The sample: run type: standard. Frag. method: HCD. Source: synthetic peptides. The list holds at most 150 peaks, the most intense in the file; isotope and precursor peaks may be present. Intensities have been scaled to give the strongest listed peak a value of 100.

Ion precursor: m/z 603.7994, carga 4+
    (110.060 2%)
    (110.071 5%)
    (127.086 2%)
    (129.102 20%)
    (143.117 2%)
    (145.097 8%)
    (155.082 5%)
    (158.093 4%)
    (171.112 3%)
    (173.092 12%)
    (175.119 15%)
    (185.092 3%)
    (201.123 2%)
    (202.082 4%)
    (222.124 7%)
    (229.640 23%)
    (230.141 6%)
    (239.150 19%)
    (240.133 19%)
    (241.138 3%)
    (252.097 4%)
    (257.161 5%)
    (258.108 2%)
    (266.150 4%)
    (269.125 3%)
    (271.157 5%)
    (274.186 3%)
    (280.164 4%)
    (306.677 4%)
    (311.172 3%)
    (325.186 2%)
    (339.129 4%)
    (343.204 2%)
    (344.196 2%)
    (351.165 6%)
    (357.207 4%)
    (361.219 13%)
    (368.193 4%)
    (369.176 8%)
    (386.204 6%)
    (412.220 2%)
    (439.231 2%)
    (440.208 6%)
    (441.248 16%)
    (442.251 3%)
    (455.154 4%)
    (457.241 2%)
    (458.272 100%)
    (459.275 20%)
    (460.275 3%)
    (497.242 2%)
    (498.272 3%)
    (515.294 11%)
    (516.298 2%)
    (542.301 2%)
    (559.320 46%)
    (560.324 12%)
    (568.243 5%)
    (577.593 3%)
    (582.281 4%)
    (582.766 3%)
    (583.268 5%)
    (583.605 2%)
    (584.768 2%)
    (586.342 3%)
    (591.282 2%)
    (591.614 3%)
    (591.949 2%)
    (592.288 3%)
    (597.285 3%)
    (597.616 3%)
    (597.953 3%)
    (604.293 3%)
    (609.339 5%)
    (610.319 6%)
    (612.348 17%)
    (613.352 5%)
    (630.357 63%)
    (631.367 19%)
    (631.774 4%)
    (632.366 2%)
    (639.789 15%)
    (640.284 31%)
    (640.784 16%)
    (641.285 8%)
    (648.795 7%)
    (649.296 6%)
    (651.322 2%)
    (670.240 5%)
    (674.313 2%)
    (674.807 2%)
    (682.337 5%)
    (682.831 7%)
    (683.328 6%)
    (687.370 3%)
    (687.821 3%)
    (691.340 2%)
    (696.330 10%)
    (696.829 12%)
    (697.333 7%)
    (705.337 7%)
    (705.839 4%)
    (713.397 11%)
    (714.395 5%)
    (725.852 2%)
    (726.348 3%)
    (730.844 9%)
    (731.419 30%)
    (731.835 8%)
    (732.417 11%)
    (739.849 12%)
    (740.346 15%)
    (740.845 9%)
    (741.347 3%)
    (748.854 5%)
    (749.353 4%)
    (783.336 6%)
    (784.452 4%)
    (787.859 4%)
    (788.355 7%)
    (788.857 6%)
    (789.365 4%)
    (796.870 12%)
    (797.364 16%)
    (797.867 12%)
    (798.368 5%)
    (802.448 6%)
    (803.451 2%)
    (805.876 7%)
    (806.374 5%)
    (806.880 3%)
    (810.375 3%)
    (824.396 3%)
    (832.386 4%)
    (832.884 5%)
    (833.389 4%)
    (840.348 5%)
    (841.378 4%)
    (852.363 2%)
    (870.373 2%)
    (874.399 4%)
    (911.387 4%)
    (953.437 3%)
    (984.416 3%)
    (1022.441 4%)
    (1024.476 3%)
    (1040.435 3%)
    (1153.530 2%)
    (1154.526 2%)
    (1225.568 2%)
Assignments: 110.071 = imm H; 143.117 = internal-GL-28; 145.097 = internal-AT-28; 155.082 = internal-AT-18; 158.093 = y1-17; 171.112 = internal-GL; 173.092 = internal-AT; 175.119 = y1; 185.092 = b3-17^2+; 201.123 = internal-LS; 202.082 = internal-SN; 229.640 = y4^2+; 230.141 = y4^2+ isotope; 239.150 = b2-18; 240.133 = b2-17; 241.138 = b2-17 isotope; 257.161 = b2; 258.108 = internal-EAG; 271.157 = y5-18^2+; 274.186 = y2; 280.164 = y5^2+; 306.677 = y6-18^2+; 344.196 = y3-17; 361.219 = y3; 368.193 = b3-18; 369.176 = b3-17; 386.204 = b3; 439.231 = b4-18; 441.248 = y4-17; 442.251 = y4-17 isotope; 455.154 = internal-SHDD; 457.241 = b4; 458.272 = y4; 459.275 = y4 isotope; 460.275 = y4 2nd isotope; 559.320 = y5; 560.324 = y5 isotope; 582.281 = b11-18^2+; 582.766 = b11-17^2+; 583.268 = b11-17^2+ isotope; 591.282 = b11^2+; 609.339 = b6-18; 610.319 = b6-17; 612.348 = y6-18; 613.352 = y6-18 isotope; 630.357 = y6; 639.789 = b12-18^2+; 640.284 = b12-17^2+; 640.784 = b12-17^2+ isotope; 641.285 = b12-17^2+ 2nd isotope; 648.795 = b12^2+; 649.296 = b12^2+ isotope; 696.330 = b13-18^2+; 696.829 = b13-17^2+; 697.333 = b13-17^2+ isotope; 705.337 = b13^2+; 705.839 = b13^2+ isotope; 713.397 = y7-18; 714.395 = y7-18 isotope; 739.849 = b14-18^2+; 740.346 = b14-17^2+; 740.845 = b14-17^2+ isotope; 741.347 = b14-17^2+ 2nd isotope; 748.854 = b14^2+; 749.353 = b14^2+ isotope; 796.870 = b15-18^2+; 797.364 = b15-17^2+; 797.867 = b15-17^2+ isotope; 798.368 = b15-17^2+ 2nd isotope; 802.448 = y8; 803.451 = y8 isotope; 805.876 = b15^2+; 806.374 = b15^2+ isotope; 806.880 = b15^2+ 2nd isotope; 832.386 = b16-18^2+; 832.884 = b16-17^2+; 833.389 = b16-17^2+ isotope
Candidate sequences:
  QKEAGLSQSHDDLSNATATPSVR (confidence 99%)
Calculated monoisotopic mass: 2411.1677 Da; Matched intensity: 70%; Bond coverage: 14 of 22